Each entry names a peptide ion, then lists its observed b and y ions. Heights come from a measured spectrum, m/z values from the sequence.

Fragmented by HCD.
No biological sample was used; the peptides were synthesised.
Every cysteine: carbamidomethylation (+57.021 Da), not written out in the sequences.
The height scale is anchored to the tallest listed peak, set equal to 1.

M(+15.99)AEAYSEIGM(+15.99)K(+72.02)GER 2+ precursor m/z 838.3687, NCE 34
175.119 <1.00> "y1+"
219.080 <0.87> "b2+"
304.162 <0.14> "y2+"
348.122 <0.78> "b3+"
419.159 <0.36> "b4+"
765.356 <0.35> "y6+"
878.440 <0.37> "y7+"
1007.483 <0.29> "y8+"
1094.515 <0.61> "y9+"
1257.578 <0.39> "y10+"
1328.615 <0.23> "y11+"

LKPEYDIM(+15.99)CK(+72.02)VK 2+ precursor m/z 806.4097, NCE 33
147.113 <1.00> "y1+"
242.186 <0.31> "b2+"
430.232 <0.14> "b7++"
446.297 <0.16> "y3+"
746.372 <0.18> "b6+"

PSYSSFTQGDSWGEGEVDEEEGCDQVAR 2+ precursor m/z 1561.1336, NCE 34
175.119 <0.49> "y1+"
185.092 <0.45> "b2+"
246.156 <0.31> "y2+"
473.283 <0.99> "y4+"
805.362 <1.00> "y7+"
934.405 <0.45> "y8+"
1063.447 <0.33> "y9+"
1070.443 <0.25> "b10+"
1192.490 <0.75> "y10+"
1307.517 <0.99> "y11+"
1406.585 <0.27> "y12+"
1592.649 <0.48> "y14+"
1778.713 <0.48> "y16+"
1964.793 <0.31> "y17+"

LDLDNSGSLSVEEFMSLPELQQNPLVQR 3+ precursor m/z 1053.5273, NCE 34
175.119 <0.09> "y1+"
229.118 <0.07> "b2+"
303.178 <0.16> "y2+"
342.202 <0.02> "b3+"
402.246 <0.08> "y3+"
457.229 <0.03> "b4+"
515.330 <0.02> "y4+"
571.272 <0.02> "b5+"
612.383 <0.27> "y5+"
658.304 <0.02> "b6+"
661.365 <0.11> "y11++"
715.326 <0.01> "b7+"
726.426 <0.19> "y6+"
802.358 <0.02> "b8+"
854.484 <0.19> "y7+"
915.442 <0.03> "b9+"
982.543 <0.20> "y8+"
1002.474 <0.03> "b10+"
1095.627 <0.12> "y9+"
1101.542 <0.01> "b11+"
1224.670 <0.05> "y10+"
1230.585 <0.03> "b12+"
1321.722 <1.00> "y11+"
1359.627 <0.07> "b13+"
1434.806 <0.04> "y12+"
1521.838 <0.07> "y13+"
1652.879 <0.02> "y14+"

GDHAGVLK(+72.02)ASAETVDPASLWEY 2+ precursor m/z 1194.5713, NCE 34
438.173 <0.42> "b5+"
537.242 <0.50> "b6+"
650.326 <0.48> "b7+"
850.442 <1.00> "b8+"
921.479 <0.97> "b9+"
1208.591 <0.63> "b12+"
1523.734 <0.55> "b15+"

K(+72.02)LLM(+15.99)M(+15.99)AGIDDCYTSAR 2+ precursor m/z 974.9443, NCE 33
175.119 <0.29> "y1+"
246.156 <0.11> "y2+"
314.207 <0.94> "b2+"
333.188 <0.37> "y3+"
427.292 <1.00> "b3+"
434.236 <0.40> "y4+"
574.327 <0.21> "b4+"
597.299 <0.23> "y5+"
721.362 <0.05> "b5+"
792.399 <0.04> "b6+"
849.421 <0.05> "b7+"
962.505 <0.02> "b8+"
1157.489 <0.39> "y10+"

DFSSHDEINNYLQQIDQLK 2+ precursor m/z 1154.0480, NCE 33
147.113 <0.34> "y1+"
260.197 <0.41> "y2+"
263.103 <0.24> "b2+"
388.255 <0.39> "y3+"
503.282 <0.66> "y4+"
574.226 <0.29> "b5+"
616.366 <0.37> "y5+"
689.253 <0.56> "b6+"
744.425 <0.30> "y6+"
818.295 <1.00> "b7+"
872.484 <0.25> "y7+"
931.379 <0.36> "b8+"
985.568 <0.29> "y8+"
1045.422 <0.31> "b9+"
1159.465 <0.26> "b10+"
1322.528 <0.40> "b11+"
1376.717 <0.38> "y11+"
1435.612 <0.37> "b12+"
1733.870 <0.15> "y14+"

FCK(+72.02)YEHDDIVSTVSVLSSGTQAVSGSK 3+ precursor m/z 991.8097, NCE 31
147.113 <1.00> "y1+"
291.166 <0.18> "y3+"
378.198 <0.47> "y4+"
477.267 <0.23> "y5+"
508.222 <0.05> "b3+"
548.304 <0.26> "y6+"
671.286 <0.03> "b4+"
754.402 <0.02> "y16++"
777.410 <0.23> "y8+"
800.328 <0.09> "b5+"
834.432 <0.62> "y9+"
921.464 <0.60> "y10+"
961.507 <0.02> "y20++"
1008.496 <0.71> "y11+"
1121.580 <0.35> "y12+"
1233.603 <0.05> "y24++"
1249.081 <0.11> "b22++"
1298.615 <0.10> "b23++"
1307.680 <0.08> "y14+"
1414.158 <0.06> "b26++"

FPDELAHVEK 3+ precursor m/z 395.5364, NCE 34
147.113 <0.88> "y1+"
245.128 <0.58> "b2+"
256.645 <0.24> "y4++"
276.155 <0.50> "y2+"
292.164 <0.12> "y5++"
348.706 <0.10> "y6++"
360.155 <0.08> "b3+"
375.224 <0.74> "y3+"
413.227 <0.09> "y7++"
470.740 <0.17> "y8++"
489.198 <0.07> "b4+"
512.283 <0.87> "y4+"
519.267 <0.10> "y9++"
583.320 <1.00> "y5+"
696.404 <0.68> "y6+"
825.446 <0.28> "y7+"
940.473 <0.87> "y8+"

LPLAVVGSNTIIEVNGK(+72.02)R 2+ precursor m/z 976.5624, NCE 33
175.119 <0.13> "y1+"
211.144 <0.42> "b2+"
324.228 <0.15> "b3+"
395.265 <0.45> "b4+"
432.257 <0.07> "y3+"
494.334 <0.30> "b5+"
546.299 <0.08> "y4+"
593.402 <0.10> "b6+"
645.368 <0.14> "y5+"
774.410 <0.15> "y6+"
887.495 <0.20> "y7+"
1000.579 <0.07> "y8+"
1101.626 <0.11> "y9+"
1215.669 <0.13> "y10+"
1302.701 <0.20> "y11+"
1359.723 <1.00> "y12+"
1458.791 <0.80> "y13+"
1557.859 <0.26> "y14+"
1628.897 <0.17> "y15+"
1741.981 <0.06> "y16+"

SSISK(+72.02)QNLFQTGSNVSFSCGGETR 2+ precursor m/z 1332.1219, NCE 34
175.119 <0.54> "y1+"
276.167 <0.77> "y2+"
288.155 <1.00> "b3+"
519.252 <0.60> "y5+"
930.489 <0.27> "b8+"
1357.580 <0.36> "y13+"

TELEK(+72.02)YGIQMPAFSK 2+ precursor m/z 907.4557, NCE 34
147.113 <0.10> "y1+"
231.098 <0.54> "b2+"
234.145 <0.13> "y2+"
344.182 <0.17> "b3+"
381.213 <0.21> "y3+"
452.250 <0.04> "y4+"
473.224 <0.10> "b4+"
549.303 <1.00> "y5+"
673.340 <0.07> "b5+"
680.344 <0.27> "y6+"
808.402 <0.12> "y7+"
893.425 <0.05> "b7+"
921.486 <0.08> "y8+"
978.508 <0.47> "y9+"
1141.571 <0.36> "y10+"
1341.687 <0.13> "y11+"

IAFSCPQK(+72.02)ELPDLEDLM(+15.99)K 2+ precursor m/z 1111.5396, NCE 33
147.113 <0.10> "y1+"
185.128 <0.35> "b2+"
294.148 <0.24> "y2+"
332.197 <0.24> "b3+"
407.232 <0.17> "y3+"
419.229 <0.08> "b4+"
522.259 <0.26> "y4+"
651.302 <0.11> "y5+"
764.386 <0.20> "y6+"
822.413 <0.21> "y13++"
850.914 <0.21> "b14++"
879.413 <0.07> "y7+"
976.466 <1.00> "y8+"
1089.550 <0.31> "y9+"
1218.592 <0.27> "y10+"
1418.708 <0.18> "y11+"
1643.820 <0.30> "y13+"
1700.820 <0.30> "b14+"